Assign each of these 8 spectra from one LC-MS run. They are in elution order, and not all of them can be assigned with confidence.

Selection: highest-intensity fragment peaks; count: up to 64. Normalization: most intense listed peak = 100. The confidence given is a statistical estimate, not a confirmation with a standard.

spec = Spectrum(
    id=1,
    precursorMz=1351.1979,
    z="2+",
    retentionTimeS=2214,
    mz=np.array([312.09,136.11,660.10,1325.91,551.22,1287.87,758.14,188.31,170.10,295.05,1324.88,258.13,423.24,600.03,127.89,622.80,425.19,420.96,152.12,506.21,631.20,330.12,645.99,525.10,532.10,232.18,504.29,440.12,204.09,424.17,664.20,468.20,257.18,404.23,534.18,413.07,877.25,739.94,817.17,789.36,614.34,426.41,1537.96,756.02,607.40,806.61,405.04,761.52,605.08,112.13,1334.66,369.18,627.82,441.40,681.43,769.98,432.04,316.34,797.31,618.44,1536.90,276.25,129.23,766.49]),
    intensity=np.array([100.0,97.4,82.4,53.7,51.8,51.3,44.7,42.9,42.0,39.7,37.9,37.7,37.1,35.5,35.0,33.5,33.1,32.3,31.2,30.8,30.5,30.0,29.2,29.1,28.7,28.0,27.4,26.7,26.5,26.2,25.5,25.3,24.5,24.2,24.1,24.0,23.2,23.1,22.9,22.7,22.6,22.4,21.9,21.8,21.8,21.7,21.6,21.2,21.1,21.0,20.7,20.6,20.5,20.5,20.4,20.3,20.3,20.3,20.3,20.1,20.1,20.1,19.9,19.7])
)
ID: M(+15.99)FQQEVTITAPN(+0.98)GLHTRPAAQFVK, probability 0.50; alternatively M(+15.99)FQQEVTITAPNGLHTRPAAQ(+0.98)FVK, probability 0.05
Fragment annotation for the leading candidate: [(129.23, "y_1-H2O"), (295.05, "b_2"), (423.24, "b_3"), (504.29, "y_4-NH3"), (534.18, "b_4-NH3"), (551.22, "b_4"), (761.52, "b_6-H2O"), (1324.88, "y_12"), (1536.90, "y_14"), (1537.96, "y_14 iso1")]

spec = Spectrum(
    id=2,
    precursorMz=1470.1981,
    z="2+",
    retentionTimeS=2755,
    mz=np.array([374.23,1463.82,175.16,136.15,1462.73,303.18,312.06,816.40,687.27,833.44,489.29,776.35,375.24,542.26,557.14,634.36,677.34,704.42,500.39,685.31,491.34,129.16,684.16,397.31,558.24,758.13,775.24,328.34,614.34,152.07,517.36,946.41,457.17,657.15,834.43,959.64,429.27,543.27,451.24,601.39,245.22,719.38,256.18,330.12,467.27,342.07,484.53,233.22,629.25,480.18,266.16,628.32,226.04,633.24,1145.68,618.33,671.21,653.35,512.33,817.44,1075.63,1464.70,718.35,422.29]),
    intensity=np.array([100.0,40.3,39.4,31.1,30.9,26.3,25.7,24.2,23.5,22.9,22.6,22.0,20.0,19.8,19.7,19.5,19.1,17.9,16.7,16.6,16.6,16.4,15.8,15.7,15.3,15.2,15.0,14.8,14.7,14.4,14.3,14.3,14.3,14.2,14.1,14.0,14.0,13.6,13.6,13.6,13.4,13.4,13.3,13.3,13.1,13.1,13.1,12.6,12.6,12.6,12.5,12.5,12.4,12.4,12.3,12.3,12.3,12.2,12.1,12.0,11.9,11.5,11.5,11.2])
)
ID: SMTGNC(+57.02)AALAALADEPGYAQINTEDAKR with an M+1 precursor, probability 0.80; alternatively SMTGNC(+57.02)AALAALADEPGYAQ(+0.98)INTEDAKR, probability 0.05; alternatively SMTGNC(+57.02)AALAALADEPGYAQIN(+0.98)TEDAKR, probability 0.05
Taxon: Escherichia coli
Fragment annotation for the leading candidate: [(136.15, "Imm-Y"), (175.16, "y_1"), (303.18, "y_2"), (374.23, "y_3"), (375.24, "y_3 iso1"), (489.29, "y_4"), (491.34, "b_5"), (618.33, "y_5"), (633.24, "b_6-H2O"), (719.38, "y_6"), (775.24, "b_8-H2O"), (776.35, "b_8-NH3"), (816.40, "y_7-NH3"), (817.44, "y_7-NH3 iso1"), (833.44, "y_7"), (834.43, "y_7 iso1"), (946.41, "y_8"), (1145.68, "y_10"), (1462.73, "y_13")]

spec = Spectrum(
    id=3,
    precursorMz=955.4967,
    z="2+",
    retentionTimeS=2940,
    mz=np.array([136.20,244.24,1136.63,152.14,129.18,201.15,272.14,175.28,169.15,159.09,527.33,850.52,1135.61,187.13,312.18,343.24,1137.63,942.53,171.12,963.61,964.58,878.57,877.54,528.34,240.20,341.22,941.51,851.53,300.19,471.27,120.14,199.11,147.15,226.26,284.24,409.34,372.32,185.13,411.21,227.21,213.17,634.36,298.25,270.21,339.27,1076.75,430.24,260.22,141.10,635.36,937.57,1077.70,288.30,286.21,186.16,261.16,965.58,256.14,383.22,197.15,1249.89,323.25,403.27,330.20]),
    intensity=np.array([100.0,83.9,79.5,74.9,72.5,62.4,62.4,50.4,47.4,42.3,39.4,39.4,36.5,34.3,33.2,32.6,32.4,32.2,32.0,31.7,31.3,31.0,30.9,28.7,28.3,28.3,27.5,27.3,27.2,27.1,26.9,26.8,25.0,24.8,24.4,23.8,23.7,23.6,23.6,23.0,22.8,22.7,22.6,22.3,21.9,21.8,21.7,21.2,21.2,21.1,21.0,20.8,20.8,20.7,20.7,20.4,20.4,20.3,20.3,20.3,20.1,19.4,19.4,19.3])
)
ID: AGWPDKNLVMLFQPHR with an M+1 precursor, probability 0.15; alternatively DQLLGVIDPEQAENQIK, probability 0.15
Fragment annotation for the leading candidate: [(120.14, "Imm-F"), (129.18, "b_2"), (159.09, "Imm-W"), (175.28, "y_1"), (312.18, "y_2"), (409.34, "y_3"), (527.33, "b_5"), (963.61, "b_9-H2O")]

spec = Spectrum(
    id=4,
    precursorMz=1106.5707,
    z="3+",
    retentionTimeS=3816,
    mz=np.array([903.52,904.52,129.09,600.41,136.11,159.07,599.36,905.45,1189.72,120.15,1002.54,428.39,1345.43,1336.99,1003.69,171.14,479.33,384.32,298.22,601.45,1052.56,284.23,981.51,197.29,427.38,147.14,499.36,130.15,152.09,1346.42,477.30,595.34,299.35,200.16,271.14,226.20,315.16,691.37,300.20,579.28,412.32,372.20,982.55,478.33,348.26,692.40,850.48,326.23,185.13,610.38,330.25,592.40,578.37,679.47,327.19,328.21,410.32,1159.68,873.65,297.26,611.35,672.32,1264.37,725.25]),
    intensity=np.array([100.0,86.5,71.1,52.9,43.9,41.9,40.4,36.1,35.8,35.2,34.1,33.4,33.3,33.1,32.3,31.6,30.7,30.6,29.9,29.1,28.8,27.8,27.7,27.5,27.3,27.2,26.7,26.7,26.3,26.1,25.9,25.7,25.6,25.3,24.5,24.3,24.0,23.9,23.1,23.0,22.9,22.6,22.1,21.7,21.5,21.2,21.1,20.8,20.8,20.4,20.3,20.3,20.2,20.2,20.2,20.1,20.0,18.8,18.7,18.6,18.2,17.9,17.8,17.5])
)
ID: KWLSLPGETRPLILC(+57.02)EYAHAMGNSLGGFAK with an M+1 precursor, probability 0.40
Fragment annotation: [(120.15, "Imm-F"), (129.09, "y_1-H2O"), (136.11, "Imm-Y"), (147.14, "y_1"), (159.07, "Imm-W"), (200.16, "y_2-H2O"), (297.26, "b_2-H2O"), (298.22, "b_2-NH3"), (315.16, "b_2"), (348.26, "y_3-NH3"), (410.32, "b_3-H2O"), (428.39, "b_3"), (479.33, "y_5"), (592.40, "y_6"), (595.34, "y_12 2+"), (600.41, "a_5"), (610.38, "b_5-H2O"), (679.47, "y_7"), (850.48, "y_9"), (981.51, "y_10"), (982.55, "y_10 iso1"), (1052.56, "y_11"), (1159.68, "b_20-H2O 2+"), (1189.72, "y_12"), (1345.43, "y_25 2+")]

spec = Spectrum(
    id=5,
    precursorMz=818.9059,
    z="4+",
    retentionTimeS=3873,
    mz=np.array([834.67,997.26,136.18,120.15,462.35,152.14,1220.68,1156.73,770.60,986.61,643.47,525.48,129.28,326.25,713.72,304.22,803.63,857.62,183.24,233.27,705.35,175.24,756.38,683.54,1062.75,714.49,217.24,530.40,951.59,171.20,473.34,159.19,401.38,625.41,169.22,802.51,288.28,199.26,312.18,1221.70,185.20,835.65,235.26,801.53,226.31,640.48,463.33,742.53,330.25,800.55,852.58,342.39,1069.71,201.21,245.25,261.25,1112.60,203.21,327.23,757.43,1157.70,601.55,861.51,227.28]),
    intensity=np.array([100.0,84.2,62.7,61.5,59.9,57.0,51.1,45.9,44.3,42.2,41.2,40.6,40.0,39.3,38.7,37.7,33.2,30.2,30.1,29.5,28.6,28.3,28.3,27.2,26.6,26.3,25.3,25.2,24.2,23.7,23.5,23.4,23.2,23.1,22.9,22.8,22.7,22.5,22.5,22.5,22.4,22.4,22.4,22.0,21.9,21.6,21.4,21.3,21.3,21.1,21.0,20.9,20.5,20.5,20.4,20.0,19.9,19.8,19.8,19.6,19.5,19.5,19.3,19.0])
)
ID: RGQDDAIM(+15.99)EEHQIQPIDMVVVNLYPFAQ, probability 0.90
Calculated monoisotopic mass: 3271.5642 Da; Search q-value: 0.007; Taxon: Escherichia coli
Fragment annotation: [(120.15, "Imm-F"), (129.28, "a_1"), (136.18, "Imm-Y"), (201.21, "y_2-NH3"), (342.39, "b_3"), (462.35, "y_4"), (463.33, "y_4 iso1"), (625.41, "y_5"), (643.47, "b_6"), (756.38, "b_7"), (770.60, "b_13 2+"), (834.67, "b_14 2+"), (852.58, "y_7"), (951.59, "y_8"), (997.26, "b_17 2+"), (1062.75, "b_18 2+")]

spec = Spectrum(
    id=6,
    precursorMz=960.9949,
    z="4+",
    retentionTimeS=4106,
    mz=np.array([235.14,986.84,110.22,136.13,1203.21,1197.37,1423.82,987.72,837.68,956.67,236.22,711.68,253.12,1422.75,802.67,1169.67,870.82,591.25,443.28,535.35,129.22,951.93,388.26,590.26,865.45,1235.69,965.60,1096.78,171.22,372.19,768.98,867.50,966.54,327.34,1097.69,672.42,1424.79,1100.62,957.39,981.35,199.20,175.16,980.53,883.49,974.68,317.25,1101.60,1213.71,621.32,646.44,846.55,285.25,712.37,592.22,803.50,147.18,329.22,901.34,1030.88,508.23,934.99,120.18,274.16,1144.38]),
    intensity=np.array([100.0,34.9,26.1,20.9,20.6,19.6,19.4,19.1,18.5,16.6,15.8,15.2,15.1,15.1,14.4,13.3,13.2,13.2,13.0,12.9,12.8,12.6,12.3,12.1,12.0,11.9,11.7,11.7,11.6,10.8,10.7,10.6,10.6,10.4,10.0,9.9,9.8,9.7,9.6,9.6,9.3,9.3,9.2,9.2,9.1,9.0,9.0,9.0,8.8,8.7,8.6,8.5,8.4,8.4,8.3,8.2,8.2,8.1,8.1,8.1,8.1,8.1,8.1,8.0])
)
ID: HPTFVEGDIRNEALMTEILHDHAIDTVIHFAGLK with an M+1 precursor, probability 0.85; alternatively HPTFVEGDIRN(+0.98)EALMTEILHDHAIDTVIHFAGLK, probability 0.05
Calculated monoisotopic mass: 3838.9465 Da; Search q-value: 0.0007; Taxon: Escherichia coli
Fragment annotation for the leading candidate: [(120.18, "Imm-F"), (129.22, "y_1-H2O"), (147.18, "y_1"), (235.14, "b_2"), (317.25, "y_3"), (388.26, "y_4"), (535.35, "y_5"), (672.42, "y_6"), (768.98, "y_14 2+ or b_20 3+"), (837.68, "y_15 2+"), (865.45, "b_8-H2O"), (867.50, "y_8-NH3"), (883.49, "b_8"), (986.84, "y_26 3+"), (1100.62, "y_10"), (1213.71, "y_11"), (1422.75, "y_25 2+")]

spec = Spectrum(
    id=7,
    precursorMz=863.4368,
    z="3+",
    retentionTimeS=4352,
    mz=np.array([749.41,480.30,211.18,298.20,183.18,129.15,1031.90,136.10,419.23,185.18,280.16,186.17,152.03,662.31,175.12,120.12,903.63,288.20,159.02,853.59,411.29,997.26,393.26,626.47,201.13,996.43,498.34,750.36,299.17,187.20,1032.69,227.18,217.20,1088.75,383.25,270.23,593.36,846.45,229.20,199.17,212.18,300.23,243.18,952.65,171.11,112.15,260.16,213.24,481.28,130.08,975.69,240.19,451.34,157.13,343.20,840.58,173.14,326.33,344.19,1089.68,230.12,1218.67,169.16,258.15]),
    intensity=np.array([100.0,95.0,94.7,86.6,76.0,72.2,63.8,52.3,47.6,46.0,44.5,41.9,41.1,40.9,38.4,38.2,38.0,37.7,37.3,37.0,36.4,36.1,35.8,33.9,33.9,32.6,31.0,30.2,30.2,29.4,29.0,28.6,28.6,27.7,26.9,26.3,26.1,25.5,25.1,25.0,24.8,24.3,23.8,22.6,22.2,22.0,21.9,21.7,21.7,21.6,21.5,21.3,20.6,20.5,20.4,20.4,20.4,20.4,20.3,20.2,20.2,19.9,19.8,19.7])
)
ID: none found

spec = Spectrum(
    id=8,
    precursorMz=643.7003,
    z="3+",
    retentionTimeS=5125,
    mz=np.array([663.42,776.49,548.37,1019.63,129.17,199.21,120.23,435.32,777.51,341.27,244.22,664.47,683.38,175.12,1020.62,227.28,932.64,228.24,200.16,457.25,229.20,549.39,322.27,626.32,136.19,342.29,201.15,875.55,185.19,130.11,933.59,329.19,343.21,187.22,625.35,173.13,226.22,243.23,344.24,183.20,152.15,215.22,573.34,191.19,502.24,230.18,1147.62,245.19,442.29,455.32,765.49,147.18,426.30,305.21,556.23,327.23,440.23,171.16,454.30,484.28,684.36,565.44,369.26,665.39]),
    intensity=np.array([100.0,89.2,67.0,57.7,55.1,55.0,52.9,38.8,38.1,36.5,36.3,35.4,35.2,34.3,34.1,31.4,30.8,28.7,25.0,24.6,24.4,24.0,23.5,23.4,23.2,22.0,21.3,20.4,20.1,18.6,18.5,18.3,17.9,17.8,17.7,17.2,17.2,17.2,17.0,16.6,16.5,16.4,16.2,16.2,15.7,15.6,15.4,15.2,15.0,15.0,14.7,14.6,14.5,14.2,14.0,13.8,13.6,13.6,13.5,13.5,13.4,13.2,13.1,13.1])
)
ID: LLNLNDVQSGVLN(+0.98)IIFR, probability 0.98
Calculated monoisotopic mass: 1928.0731 Da; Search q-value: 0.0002; Taxon: Escherichia coli
Fragment annotation: [(120.23, "Imm-F"), (175.12, "y_1"), (199.21, "a_2"), (227.28, "b_2"), (305.21, "y_2-NH3"), (322.27, "y_2"), (341.27, "b_3"), (426.30, "a_4"), (435.32, "y_3"), (454.30, "b_4"), (548.37, "y_4"), (549.39, "y_4 iso1"), (663.42, "y_5"), (664.47, "y_5 iso1"), (683.38, "b_6"), (684.36, "b_6 iso1"), (765.49, "b_7-NH3"), (776.49, "y_6"), (777.51, "y_6 iso1"), (875.55, "y_7"), (932.64, "y_8"), (933.59, "y_8 iso1"), (1019.63, "y_9"), (1020.62, "y_9 iso1"), (1147.62, "y_10")]

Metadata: The sample was obtained from Escherichia coli. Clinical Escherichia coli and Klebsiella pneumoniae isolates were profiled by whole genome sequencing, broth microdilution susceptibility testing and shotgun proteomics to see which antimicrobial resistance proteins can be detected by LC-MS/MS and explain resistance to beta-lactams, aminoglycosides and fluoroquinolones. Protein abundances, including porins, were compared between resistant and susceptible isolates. Conditions of this sample: material: cell pellet; medium: Mueller-Hinton II broth; time: overnight culture. Protease: trypsin. Peptides were fragmented with HCD and the spectra were recorded on Orbitrap Fusion Lumos. Fragment tolerance: 0.5 m/z.